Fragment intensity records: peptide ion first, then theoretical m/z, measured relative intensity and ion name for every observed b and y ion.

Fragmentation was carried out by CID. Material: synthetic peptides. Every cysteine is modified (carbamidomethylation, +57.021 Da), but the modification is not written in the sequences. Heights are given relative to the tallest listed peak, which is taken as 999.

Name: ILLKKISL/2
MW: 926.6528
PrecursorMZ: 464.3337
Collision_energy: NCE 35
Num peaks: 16
132.102 10 y1
219.134 160 y2
227.175 300 b2
298.728 170 b5++
332.218 20 y3
340.259 40 b3
351.250 230 y6++
355.270 20 b6++
398.786 569 b7++
407.792 999 y7++
588.408 260 y5
596.449 60 b5
701.492 879 y6
709.533 220 b6
796.565 150 b7
814.576 120 y7

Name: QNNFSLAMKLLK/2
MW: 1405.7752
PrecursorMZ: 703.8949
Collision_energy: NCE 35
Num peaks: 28
243.109 280 b2
260.197 340 y2
352.230 30 y6++
357.152 80 b3
373.281 999 y3
408.772 50 y7++
452.288 30 y8++
501.376 879 y4
504.220 70 b4
517.758 220 b9++
525.823 100 y9++
574.300 490 b10++
582.844 380 y10++
591.252 160 b5
630.842 340 b11++
632.416 280 y5
639.866 270 y11++
704.336 30 b6
775.373 529 b7
816.538 60 y7
903.570 80 y8
906.414 110 b8
1034.509 200 b9
1050.638 20 y9
1147.593 320 b10
1164.681 549 y10
1260.677 450 b11
1278.724 110 y11

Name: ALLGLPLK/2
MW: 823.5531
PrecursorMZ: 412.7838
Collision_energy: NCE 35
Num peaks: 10
147.113 40 y1
185.128 370 b2
260.197 10 y2
298.213 330 b3
320.723 120 y6++
357.250 50 y3
468.318 30 b5
527.355 340 y5
640.439 999 y6
678.455 50 b7